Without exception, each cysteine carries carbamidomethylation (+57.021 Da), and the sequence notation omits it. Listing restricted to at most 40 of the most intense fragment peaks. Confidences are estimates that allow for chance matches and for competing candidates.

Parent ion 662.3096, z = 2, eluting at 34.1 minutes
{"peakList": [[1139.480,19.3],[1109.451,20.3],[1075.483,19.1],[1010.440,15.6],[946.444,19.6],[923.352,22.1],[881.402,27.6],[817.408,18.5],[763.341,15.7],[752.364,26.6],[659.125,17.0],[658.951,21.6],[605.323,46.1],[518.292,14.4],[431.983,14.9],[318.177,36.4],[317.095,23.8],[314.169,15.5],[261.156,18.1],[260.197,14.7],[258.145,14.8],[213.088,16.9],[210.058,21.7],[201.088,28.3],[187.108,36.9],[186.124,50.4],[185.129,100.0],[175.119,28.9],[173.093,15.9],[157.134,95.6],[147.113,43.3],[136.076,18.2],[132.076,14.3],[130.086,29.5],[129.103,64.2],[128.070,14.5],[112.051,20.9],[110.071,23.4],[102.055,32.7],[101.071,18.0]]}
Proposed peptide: LAEEEM[Oxidation]SSLGNK
Certainty: confident
Modifications: oxidation on M6; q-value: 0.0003; From protein: Coiled-coil domain-containing protein (CELE_Y73E7A.1, Q9GUM1); Species: Caenorhabditis elegans; Observed mass: 1322.605 Da; Order taken from the database: L1-A2, S8-L9
Fragment matches: 147.113 y1, 261.156 y2, 318.177 y3, 518.292 y5, 605.323 y6, 752.364 y7, 881.402 y8, 1010.440 y9, 1139.480 y10, 185.129 b2, 314.169 b3, 129.103 y1-H2O, 130.086 y1-NH3, 817.408 y8-CH4SO, 946.444 y9-CH4SO, 1075.483 y10-CH4SO, 157.134 a2, 173.093 int(AE-CO), 201.088 int(AE), 258.145 int(SLG), 102.055 imm E

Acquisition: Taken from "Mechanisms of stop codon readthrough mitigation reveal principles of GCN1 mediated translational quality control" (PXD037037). Species listed for the study: Caenorhabditis elegans and Homo sapiens. The digesting enzyme was trypsin. MS/MS on Q Exactive HF, fragmentation by HCD.